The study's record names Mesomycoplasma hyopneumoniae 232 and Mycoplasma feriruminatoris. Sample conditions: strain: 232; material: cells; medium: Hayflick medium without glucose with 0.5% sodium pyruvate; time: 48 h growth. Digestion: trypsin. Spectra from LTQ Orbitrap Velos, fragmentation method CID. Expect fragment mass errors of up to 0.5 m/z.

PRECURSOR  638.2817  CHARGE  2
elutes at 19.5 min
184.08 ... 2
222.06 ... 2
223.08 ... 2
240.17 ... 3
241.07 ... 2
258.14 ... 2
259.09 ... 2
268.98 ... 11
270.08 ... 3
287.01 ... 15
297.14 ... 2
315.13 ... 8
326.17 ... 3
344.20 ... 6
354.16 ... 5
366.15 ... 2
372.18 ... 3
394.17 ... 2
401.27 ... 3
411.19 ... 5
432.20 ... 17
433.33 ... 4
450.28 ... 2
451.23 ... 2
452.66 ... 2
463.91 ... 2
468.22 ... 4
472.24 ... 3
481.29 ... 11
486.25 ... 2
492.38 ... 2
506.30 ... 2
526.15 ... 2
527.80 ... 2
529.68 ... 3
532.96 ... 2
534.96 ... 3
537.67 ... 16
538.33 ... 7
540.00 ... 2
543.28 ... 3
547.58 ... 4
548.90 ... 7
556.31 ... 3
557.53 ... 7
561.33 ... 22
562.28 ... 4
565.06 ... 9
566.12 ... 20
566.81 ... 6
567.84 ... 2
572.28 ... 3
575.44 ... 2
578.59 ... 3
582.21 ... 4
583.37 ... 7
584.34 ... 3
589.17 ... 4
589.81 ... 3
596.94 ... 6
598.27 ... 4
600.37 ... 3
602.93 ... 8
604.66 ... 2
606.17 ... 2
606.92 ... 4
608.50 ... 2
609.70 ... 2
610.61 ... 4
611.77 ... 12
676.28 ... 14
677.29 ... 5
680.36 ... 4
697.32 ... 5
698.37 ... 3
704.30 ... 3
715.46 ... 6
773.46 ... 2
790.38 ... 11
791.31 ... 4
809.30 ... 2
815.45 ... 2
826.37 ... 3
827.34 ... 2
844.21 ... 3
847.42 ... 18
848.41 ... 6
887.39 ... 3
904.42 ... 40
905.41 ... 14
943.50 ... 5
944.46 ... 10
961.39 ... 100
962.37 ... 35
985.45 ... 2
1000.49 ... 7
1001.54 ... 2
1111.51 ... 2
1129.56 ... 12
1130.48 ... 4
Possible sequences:
* GSGIGGGNDEREQ (confidence 0.99)
Error: +0.1 ppm; Matched intensity: 67%; Bonds covered: 10 of 12; Species: Mesomycoplasma hyopneumoniae; Observed mass: 1274.549 Da; Termini: one end was not made by the enzyme
Fragment annotation: b3-H2O = 184.08, y2-H2O = 258.14, b4-H2O = 297.14, b4 = 315.13, a5 = 344.20, b5-H2O = 354.16, b5 = 372.18, a6 = 401.27, b6-H2O = 411.19, y3 = 432.20, y3 isotope = 433.33, b7-H2O = 468.22, y9²⁺ = 481.29, b7 = 486.25, y10²⁺ = 537.67, y4-H2O = 543.28, y4 = 561.33, y4 isotope = 562.28, a8 = 572.28, b8-H2O = 582.21, b8-NH3 = 583.37, b8-NH3 isotope = 584.34, b8 = 600.37, y5 = 676.28, y5 isotope = 677.29, b9-H2O = 697.32, b9 = 715.46, y6 = 790.38, y6 isotope = 791.31, b10-H2O = 826.37, y7 = 847.42, y7 isotope = 848.41, y8-NH3 = 887.39, y8 = 904.42, y8 isotope = 905.41, y9-H2O = 943.50, y9-NH3 = 944.46, y9 = 961.39, y9 isotope = 962.37, b11 = 1000.49, b11 isotope = 1001.54, b12-H2O = 1111.51, b12 = 1129.56, b12 isotope = 1130.48